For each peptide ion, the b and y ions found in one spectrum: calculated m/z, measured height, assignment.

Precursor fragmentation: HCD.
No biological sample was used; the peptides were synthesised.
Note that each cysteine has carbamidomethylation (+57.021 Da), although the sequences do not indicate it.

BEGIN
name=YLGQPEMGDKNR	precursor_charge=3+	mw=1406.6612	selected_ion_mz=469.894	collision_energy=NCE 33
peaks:
175.119 / 6 [y1]
277.155 / 11 [b2]
289.162 / 3 [y2]
334.176 / 2 [b3]
360.677 / 8 [y6(2+)]
417.257 / 15 [y3]
425.198 / 5 [y7(2+)]
473.724 / 100 [y8(2+)]
532.284 / 3 [y4]
566.264 / 9 [y10(2+)]
589.305 / 21 [y5]
622.806 / 5 [y11(2+)]
720.346 / 30 [y6]
849.388 / 11 [y7]
946.441 / 54 [y8]
END

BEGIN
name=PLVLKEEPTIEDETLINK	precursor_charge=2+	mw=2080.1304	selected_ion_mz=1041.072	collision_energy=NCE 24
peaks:
211.144 / 25 [b2]
261.156 / 44 [y2]
310.213 / 46 [b3]
374.240 / 23 [y3]
423.297 / 33 [b4]
551.392 / 37 [b5]
588.372 / 8 [y5]
680.434 / 31 [b6]
717.414 / 13 [y6]
797.914 / 7 [b14(2+)]
809.477 / 100 [b7]
829.928 / 15 [y14(2+)]
832.441 / 8 [y7]
854.456 / 20 [b15(2+)]
886.470 / 29 [y15(2+)]
910.998 / 10 [b16(2+)]
936.004 / 21 [y16(2+)]
961.484 / 21 [y8]
968.020 / 7 [b17(2+)]
1007.577 / 7 [b9]
1120.661 / 14 [b10]
1272.668 / 86 [y11]
1364.731 / 8 [b12]
1401.711 / 34 [y12]
1493.773 / 7 [b13]
1530.753 / 56 [y13]
1658.848 / 20 [y14]
1707.905 / 15 [b15]
1820.989 / 12 [b16]
END

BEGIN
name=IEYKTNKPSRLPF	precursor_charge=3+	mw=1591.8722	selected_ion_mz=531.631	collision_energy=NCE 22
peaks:
166.086 / 9 [y1]
243.134 / 40 [b2]
263.139 / 3 [y2]
358.708 / 26 [y6(2+)]
530.301 / 11 [y9(2+)]
594.348 / 9 [y10(2+)]
635.340 / 11 [b5]
675.880 / 100 [y11(2+)]
716.409 / 34 [y6]
740.401 / 40 [y12(2+)]
END

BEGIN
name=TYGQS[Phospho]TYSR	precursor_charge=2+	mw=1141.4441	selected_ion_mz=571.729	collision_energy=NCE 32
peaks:
175.119 / 40 [y1]
262.151 / 23 [y2]
265.118 / 53 [b2]
322.140 / 11 [b3]
425.214 / 32 [y3]
439.674 / 6 [y7(2+)]
521.206 / 17 [y8(2+)]
526.262 / 42 [y4]
693.260 / 25 [y5]
878.340 / 100 [y7]
END

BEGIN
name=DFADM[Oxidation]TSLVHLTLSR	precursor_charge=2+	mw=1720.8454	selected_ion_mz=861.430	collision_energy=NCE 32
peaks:
175.119 / 13 [y1]
262.151 / 13 [y2]
263.103 / 41 [b2]
334.140 / 12 [b3]
375.235 / 15 [y3]
449.167 / 14 [b4]
476.283 / 41 [y4]
513.309 / 4 [y9(2+)]
563.833 / 7 [y10(2+)]
589.367 / 35 [y5]
596.202 / 3 [b5]
637.350 / 13 [y11(2+)]
694.864 / 12 [y12(2+)]
697.250 / 3 [b6]
726.426 / 100 [y6]
730.382 / 17 [y13(2+)]
803.917 / 6 [y14(2+)]
825.494 / 62 [y7]
938.578 / 29 [y8]
1025.610 / 51 [y9]
1126.658 / 49 [y10]
1133.493 / 4 [b10]
1246.577 / 4 [b11]
1273.693 / 7 [y11]
1347.625 / 3 [b12]
1388.720 / 9 [y12]
END

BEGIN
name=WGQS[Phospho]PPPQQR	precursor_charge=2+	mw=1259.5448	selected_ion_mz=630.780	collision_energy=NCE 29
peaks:
175.119 / 6 [y1]
244.108 / 5 [b2]
303.178 / 4 [y2]
313.174 / 2 [y5(2+)]
361.701 / 15 [y6(2+)]
372.167 / 6 [b3]
431.236 / 2 [y3]
509.229 / 4 [y8(2+)]
528.289 / 17 [y4]
537.740 / 2 [y9(2+)]
539.165 / 4 [b4]
625.342 / 29 [y5]
722.394 / 100 [y6]
889.393 / 7 [y7]
1074.473 / 6 [y9]
END

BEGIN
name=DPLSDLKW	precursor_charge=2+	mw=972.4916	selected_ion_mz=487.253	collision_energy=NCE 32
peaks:
205.097 / 37 [y1]
213.087 / 91 [b2]
326.171 / 34 [b3]
333.192 / 63 [y2]
413.203 / 27 [b4]
429.740 / 32 [y7(2+)]
446.276 / 35 [y3]
528.230 / 14 [b5]
561.303 / 20 [y4]
641.314 / 18 [b6]
648.335 / 100 [y5]
761.419 / 57 [y6]
END

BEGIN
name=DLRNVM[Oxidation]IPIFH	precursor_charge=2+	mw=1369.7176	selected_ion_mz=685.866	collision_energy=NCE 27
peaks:
156.077 / 100 [y1]
229.118 / 1 [b2]
303.145 / 59 [y2]
373.187 / 3 [b6(2+)]
385.219 / 3 [b3]
416.229 / 2 [y3]
429.729 / 5 [b7(2+)]
478.255 / 13 [b8(2+)]
499.262 / 1 [b4]
513.282 / 42 [y4]
534.797 / 5 [b9(2+)]
598.331 / 2 [b5]
608.331 / 4 [b10(2+)]
626.366 / 3 [y5]
628.353 / 45 [y10(2+)]
745.366 / 6 [b6]
773.401 / 2 [y6]
858.450 / 38 [b7]
955.503 / 2 [b8]
1068.587 / 34 [b9]
1215.655 / 38 [b10]
END